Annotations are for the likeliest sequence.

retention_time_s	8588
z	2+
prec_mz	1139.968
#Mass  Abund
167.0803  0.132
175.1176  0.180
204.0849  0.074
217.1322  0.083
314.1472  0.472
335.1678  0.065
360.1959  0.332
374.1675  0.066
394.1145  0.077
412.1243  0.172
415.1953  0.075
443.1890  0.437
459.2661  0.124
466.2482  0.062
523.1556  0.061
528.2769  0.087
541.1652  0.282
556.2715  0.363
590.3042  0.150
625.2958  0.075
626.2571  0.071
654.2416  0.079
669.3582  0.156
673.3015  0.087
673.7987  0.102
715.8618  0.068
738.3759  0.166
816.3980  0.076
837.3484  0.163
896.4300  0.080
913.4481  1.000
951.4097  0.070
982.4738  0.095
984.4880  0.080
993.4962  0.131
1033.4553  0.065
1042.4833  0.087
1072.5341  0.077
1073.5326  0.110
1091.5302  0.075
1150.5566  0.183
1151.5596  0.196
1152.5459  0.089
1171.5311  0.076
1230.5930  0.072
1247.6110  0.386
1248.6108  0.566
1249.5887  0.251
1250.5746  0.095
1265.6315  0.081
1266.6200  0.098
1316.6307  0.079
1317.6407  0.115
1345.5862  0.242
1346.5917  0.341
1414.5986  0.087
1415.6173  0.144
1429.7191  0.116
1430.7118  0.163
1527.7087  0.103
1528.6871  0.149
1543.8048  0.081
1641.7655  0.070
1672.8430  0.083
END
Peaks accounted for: 175.1176 y1 +R, 360.1959 y3 +GQ, 459.2661 y4 +V, 590.3042 y5 +M, 816.3980 y7 +PE, 913.4481 y8 +P, 1345.5862 y12, 673.3015 y12^2, 412.1243 b3 +S[Phospho]PF, 541.1652 b4 +E, 654.2416 b5 +I, 896.4300 y8-NH3, 982.4738 y9-H3PO4, 1150.5566 y11-H3PO4, 1247.6110 y12-H3PO4, 1414.5986 y13-H3PO4, 167.0803 b2-H3PO4, 314.1472 b3-H3PO4, 394.1145 b3-H2O, 443.1890 b4-H3PO4, 523.1556 b4-H2O, 556.2715 b5-H3PO4, 669.3582 b6-H3PO4, 626.2571 a5, 374.1675 internal-PFE, 673.7987 y12^2+i, 1151.5596 y11-H3PO4+i, 1248.6108 y12-H3PO4+i, 1346.5917 y12+i
Top hit: S[Phospho]PFEIIS[Phospho]PPAS[Phospho]PPEMVGQR, probability 95%
Chemical formula: C91H146N23O37P3S; Calculated mass: 2277.9184 Da; Intensity explained: 65%; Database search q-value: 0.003

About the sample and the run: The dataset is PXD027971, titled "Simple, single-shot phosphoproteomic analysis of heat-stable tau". The study covers Macaca mulatta and Rattus norvegicus. Experimental condition: material: dorsolateral prefrontal cortex; time: 25.3 years of age; age group: aged; extract: heat-stable fraction, TiO2 phosphopeptide enrichment. Proteolysis: trypsin. Data were collected on Q Exactive.